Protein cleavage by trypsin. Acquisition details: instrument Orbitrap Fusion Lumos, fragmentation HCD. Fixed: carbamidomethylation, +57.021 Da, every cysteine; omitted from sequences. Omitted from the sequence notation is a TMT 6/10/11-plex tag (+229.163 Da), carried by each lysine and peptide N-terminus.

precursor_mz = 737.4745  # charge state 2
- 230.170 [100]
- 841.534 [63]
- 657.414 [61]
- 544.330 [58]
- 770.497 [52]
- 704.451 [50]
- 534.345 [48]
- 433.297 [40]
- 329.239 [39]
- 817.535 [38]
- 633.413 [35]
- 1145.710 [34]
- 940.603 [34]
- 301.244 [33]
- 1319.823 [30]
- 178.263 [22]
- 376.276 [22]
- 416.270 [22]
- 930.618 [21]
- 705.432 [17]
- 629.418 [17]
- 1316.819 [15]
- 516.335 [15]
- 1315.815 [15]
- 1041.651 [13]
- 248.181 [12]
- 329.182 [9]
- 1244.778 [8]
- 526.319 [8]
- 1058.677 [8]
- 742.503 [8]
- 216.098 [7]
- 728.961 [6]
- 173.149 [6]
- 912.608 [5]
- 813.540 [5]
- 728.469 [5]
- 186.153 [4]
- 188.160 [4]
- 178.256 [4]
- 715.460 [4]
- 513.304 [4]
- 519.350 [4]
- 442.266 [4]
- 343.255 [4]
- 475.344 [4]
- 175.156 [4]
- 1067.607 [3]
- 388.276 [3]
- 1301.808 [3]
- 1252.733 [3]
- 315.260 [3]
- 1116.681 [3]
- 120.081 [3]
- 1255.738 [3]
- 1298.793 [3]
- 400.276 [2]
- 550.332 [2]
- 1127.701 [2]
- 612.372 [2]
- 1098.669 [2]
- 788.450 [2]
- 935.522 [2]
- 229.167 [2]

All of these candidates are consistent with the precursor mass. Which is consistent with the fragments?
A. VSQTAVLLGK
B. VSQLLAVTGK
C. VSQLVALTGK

Candidate B: VSQLLAVTGK. Matched b and y fragment ions: 10 for A, 18 for B and 14 for C.

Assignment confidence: high
Peak annotations:
216.098 → internal SQ
230.170 → intact tag
301.244 → a1
329.182 → internal SQL
329.239 → b1
376.276 → y1
388.276 → a2
416.270 → b2
433.297 → y2
442.266 → internal SQLL
516.335 → a3
526.319 → b3-H2O
534.345 → y3
544.330 → b3
629.418 → a4
633.413 → y4
657.414 → b4
704.451 → y5
728.469 → precursor-H2O(2+)
728.961 → precursor-NH3(2+)
742.503 → a5
770.497 → b5
813.540 → a6
817.535 → y6
841.534 → b6
912.608 → y7-H2O
930.618 → y7
940.603 → b7
1041.651 → b8
1058.677 → y8
1098.669 → b9
1127.701 → y9-H2O
1145.710 → y9